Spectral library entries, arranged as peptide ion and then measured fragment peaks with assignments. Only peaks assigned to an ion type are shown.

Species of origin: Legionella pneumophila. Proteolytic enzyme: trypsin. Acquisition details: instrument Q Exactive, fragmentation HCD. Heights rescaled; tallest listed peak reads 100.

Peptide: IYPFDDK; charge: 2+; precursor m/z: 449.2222
120.081 100 imm(F)
129.102 13 y1-H2O
130.086 6 y1-NH3
136.076 82 imm(Y)
147.113 14 y1
217.134 9 internal-PF-CO
245.128 7 internal-PF
249.160 79 a2
262.140 21 y2
277.155 11 b2
311.147 16 y5++
360.155 19 internal-PFD
377.167 20 y3
475.183 19 internal-PFDD
524.235 19 y4
603.277 6 y5-H2O
621.288 85 y5
784.353 5 y6
Posterior probability: 0.99

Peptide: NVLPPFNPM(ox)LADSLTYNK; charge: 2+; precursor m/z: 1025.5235
120.081 29 imm(F)
129.102 26 y1-H2O
136.076 20 imm(Y)
147.113 11 y1
173.128 9 internal-SL-CO
185.165 11 internal-VL-CO
186.124 70 a2
187.144 8 internal-LT-CO
201.123 15 internal-SL
213.160 7 internal-VL
214.119 100 b2
215.139 12 internal-LT
261.155 11 y2
309.192 7 b3-H2O
327.203 36 b3
342.181 9 internal-PPF
424.219 10 y3
456.224 18 internal-PPFN
525.267 8 y4
725.383 13 y6
830.423 55 y15-CH4SO++
862.422 100 y15++
1204.620 8 y11-CH4SO
1268.619 17 y11
1626.785 8 y14
1659.838 12 y15-CH4SO
1723.833 18 y15
Posterior probability: 0.99